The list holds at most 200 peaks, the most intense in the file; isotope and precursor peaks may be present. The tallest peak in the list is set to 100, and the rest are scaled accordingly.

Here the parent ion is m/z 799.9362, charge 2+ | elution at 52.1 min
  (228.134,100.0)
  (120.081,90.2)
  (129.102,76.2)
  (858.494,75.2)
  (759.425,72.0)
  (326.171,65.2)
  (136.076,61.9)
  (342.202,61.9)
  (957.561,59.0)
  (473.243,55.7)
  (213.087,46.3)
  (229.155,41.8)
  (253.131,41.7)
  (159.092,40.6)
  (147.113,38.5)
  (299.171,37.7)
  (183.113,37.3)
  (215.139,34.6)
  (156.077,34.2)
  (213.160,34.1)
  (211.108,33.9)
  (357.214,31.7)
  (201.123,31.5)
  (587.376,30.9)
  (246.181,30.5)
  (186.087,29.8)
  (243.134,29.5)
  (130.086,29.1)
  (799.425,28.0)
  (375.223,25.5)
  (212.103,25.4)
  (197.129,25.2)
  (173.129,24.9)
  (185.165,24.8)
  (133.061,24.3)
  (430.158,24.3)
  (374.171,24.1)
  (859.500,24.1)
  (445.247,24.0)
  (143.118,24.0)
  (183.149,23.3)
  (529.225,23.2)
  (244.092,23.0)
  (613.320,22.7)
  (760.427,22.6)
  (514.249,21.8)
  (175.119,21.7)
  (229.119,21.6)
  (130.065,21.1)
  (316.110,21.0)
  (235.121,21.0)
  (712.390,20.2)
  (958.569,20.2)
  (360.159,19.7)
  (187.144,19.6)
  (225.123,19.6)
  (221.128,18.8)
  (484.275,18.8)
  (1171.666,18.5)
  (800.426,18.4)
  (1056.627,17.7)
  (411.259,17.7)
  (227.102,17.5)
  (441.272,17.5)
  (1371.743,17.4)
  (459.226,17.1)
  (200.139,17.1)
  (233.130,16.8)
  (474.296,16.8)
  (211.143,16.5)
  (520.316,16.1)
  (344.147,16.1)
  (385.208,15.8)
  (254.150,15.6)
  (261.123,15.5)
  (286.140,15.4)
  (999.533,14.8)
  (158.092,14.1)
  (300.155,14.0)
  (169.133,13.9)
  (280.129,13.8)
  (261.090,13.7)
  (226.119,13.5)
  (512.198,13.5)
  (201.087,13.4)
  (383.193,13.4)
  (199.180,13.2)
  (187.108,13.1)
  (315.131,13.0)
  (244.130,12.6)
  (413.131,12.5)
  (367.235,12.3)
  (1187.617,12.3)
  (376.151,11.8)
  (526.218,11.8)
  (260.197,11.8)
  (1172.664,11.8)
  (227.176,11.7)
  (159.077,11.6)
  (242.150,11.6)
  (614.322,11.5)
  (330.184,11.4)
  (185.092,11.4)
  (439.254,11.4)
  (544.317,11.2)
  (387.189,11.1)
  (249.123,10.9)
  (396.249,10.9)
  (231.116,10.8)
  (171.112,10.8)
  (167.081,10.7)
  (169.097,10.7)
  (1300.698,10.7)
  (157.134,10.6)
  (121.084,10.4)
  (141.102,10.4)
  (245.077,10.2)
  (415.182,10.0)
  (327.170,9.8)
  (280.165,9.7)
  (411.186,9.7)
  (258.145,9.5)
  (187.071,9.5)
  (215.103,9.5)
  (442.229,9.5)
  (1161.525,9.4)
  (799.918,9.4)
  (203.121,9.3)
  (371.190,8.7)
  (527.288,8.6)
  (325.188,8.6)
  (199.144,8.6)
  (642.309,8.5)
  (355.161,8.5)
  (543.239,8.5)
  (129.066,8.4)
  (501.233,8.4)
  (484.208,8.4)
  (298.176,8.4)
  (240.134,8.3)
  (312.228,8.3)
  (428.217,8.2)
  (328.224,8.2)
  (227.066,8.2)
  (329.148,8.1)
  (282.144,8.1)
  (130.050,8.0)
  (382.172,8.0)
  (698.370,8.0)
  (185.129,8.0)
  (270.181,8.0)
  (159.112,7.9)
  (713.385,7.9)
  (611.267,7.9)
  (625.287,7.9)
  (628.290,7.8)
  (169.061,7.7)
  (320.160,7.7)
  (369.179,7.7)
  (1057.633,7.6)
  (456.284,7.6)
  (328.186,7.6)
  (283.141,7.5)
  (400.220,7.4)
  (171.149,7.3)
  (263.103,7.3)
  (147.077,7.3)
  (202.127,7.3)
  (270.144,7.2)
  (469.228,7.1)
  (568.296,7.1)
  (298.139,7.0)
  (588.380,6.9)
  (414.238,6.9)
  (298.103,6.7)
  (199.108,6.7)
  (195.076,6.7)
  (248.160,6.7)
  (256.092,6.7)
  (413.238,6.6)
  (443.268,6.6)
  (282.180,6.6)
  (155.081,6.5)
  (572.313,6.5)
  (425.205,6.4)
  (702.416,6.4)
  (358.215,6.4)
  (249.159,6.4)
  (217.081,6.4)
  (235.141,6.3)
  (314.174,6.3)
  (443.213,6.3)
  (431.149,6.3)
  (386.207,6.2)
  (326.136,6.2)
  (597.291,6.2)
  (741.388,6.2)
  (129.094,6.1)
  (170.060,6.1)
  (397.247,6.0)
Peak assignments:
| m/z | ion |
|---|---|
| 129.102 | y1-H2O |
| 130.086 | y1-NH3 |
| 147.113 | y1 |
| 200.139 | a2 |
| 211.108 | b2-NH3 |
| 228.134 | b2 |
| 229.155 | y2-NH3 |
| 246.181 | y2 |
| 282.144 | b3-NH3 |
| 286.140 | int(GDL) |
| 299.171 | b3 |
| 315.131 | int(NAE) |
| 326.136 | int(EDV-H2O) |
| 328.186 | int(DLV) |
| 342.202 | int(LVE) |
| 344.147 | int(EDV) |
| 357.214 | y3-H2O |
| 358.215 | y3-H2O 13C |
| 371.190 | int(VVGD) |
| 375.223 | y3 |
| 385.208 | int(VGDL) |
| 386.207 | int(VGDL) 13C |
| 400.220 | a4 |
| 411.186 | b4-NH3 |
| 413.238 | int(DVVV) |
| 415.182 | int(AEDV) |
| 428.217 | b4 |
| 430.158 | int(NAED) |
| 441.272 | int(LVEV) |
| 443.213 | int(EDVV) |
| 456.284 | y4-H2O |
| 474.296 | y4 |
| 526.218 | b5-NH3 |
| 543.239 | b5 |
| 587.376 | y5 |
| 588.380 | y5 13C |
| 625.287 | b6-NH3 |
| 642.309 | b6 |
| 759.425 | y7 |
| 760.427 | y7 13C |
| 858.494 | y8 |
| 859.500 | y8 13C |
| 957.561 | y9 |
| 958.569 | y9 13C |
| 1056.627 | y10 |
| 1057.633 | y10 13C |
| 1171.666 | y11 |
| 1172.664 | y11 13C |
| 1300.698 | y12 |
| 1371.743 | y13 |
Suggested sequence: INAEDVVVGDLVEVK
Estimated probability: 0.99
Modified residues: none | Elemental formula: C70H119N17O25 | Theoretical neutral mass: 1597.8563 Da | Precursor error: +1.0 ppm | Share of listed intensity explained: 34% | Protein match: Sodium/potassium-transporting ATPase subunit alpha-1 (Atp1a1, Q8VDN2) | Residues: 180-194 | Species: Mus musculus | Observed mass: 1597.858 Da | Order not shown by the fragments: I1-N2, G9-D10

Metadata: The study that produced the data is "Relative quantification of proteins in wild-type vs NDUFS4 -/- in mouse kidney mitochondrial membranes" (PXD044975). Taxonomy: Mus musculus. Sample conditions: material: kidney mitochondrial membranes; genotype: Ndufs4 knockout (-/-); health: Leigh syndrome model; time: age 4-5 weeks. Digestion protease: trypsin. How were the spectra acquired? On Q Exactive HF, using HCD.